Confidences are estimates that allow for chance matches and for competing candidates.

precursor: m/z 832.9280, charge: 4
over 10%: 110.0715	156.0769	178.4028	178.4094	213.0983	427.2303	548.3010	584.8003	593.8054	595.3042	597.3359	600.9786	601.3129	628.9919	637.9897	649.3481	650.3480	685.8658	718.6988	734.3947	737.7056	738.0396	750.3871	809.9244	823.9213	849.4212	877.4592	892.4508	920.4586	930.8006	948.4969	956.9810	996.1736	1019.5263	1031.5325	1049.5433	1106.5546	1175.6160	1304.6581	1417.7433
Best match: [+304.2071]-NETLDATHLAEFHQIEGVVADHGLTLGH
How sure: 0.99
Calculated mass: 3327.6809 Da
Precursor error: +0.6 ppm
Neutral mass: 3327.683 Da
Order not fixed by the main ion series: N1-E2, L4-D5, G23-L24, T25-L26
What each peak is: 110.07 immonium H, 750.39 b11++, 156.08 y1, 637.99 b14+++, 1049.54 b7, 823.92 b12++, 877.46 b5, 738.04 b17+++ 13C, 593.81 b8++, 213.10 y2, 734.39 y7, 650.35 b9++, 920.46 y9, 1019.53 y10, 737.71 b17+++, 892.45 b13++, 597.34 y6, 1304.66 y13, 1175.62 y12, 649.35 b3, 1031.53 b7-H2O, 948.50 b6, 685.87 b10++, 595.30 b13+++, 584.80 b8-H2O++, 427.23 y4, 548.30 b2, 849.42 y8, 1417.74 y14, 718.70 b16+++

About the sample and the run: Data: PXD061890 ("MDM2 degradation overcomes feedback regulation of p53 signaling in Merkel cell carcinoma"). The sample derives from Homo sapiens. Protease for the digest: trypsin. Tandem mass spectra were obtained on Orbitrap Fusion Lumos by means of HCD fragmentation.